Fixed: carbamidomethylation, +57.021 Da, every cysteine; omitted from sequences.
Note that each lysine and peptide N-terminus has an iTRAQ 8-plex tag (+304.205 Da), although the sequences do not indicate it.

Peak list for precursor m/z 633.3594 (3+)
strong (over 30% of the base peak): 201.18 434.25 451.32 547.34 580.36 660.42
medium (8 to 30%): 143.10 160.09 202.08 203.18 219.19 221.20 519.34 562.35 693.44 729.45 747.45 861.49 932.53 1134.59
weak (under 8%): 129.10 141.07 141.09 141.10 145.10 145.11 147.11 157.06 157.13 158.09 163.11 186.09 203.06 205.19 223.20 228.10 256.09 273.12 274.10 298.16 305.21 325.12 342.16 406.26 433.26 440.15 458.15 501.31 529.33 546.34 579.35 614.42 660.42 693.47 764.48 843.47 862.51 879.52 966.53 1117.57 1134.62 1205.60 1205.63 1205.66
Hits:
1. ELISNASDALEK | 99%
PTMs: only the fixed ones
Matched intensity: 70%
Cleavages seen: 11 of 11
Species: Mus musculus
Annotated peaks: 158.09 -> internal NA-28, 186.09 -> internal NA, 202.08 -> internal SN, 203.06 -> internal SD, 256.09 -> internal ASD-18, 273.12 -> internal SNA, 274.10 -> internal ASD, 305.21 -> cleaved tag, 406.26 -> a1, 434.25 -> b1, 451.32 -> y1, 519.34 -> a2, 529.33 -> b2-18, 547.34 -> b2, 562.35 -> y2-18, 580.36 -> y2, 660.42 -> b3, 693.44 -> y3, 729.45 -> b4-18, 747.45 -> b4, 764.48 -> y4, 843.47 -> b5-18, 861.49 -> b5, 879.52 -> y5, 932.53 -> b6, 966.53 -> y6, 1117.57 -> b8-17, 1134.59 -> b8, 1205.63 -> b9

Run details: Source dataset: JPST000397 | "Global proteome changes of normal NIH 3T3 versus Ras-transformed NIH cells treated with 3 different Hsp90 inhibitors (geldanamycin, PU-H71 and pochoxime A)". Source organism: Mus musculus. Sample details: material: cultured fibroblast cells; time: 24 h treatment; medium: DMEM with 10% fetal bovine serum; mixed in run: normal NIH-3T3 and Ras-transformed NIH-3T3 cells treated with vehicle (DMSO), geldanamycin, PU-H71 or pochoxime A. Enzymatic digestion was performed using trypsin. Instrument used: TripleTOF 5600.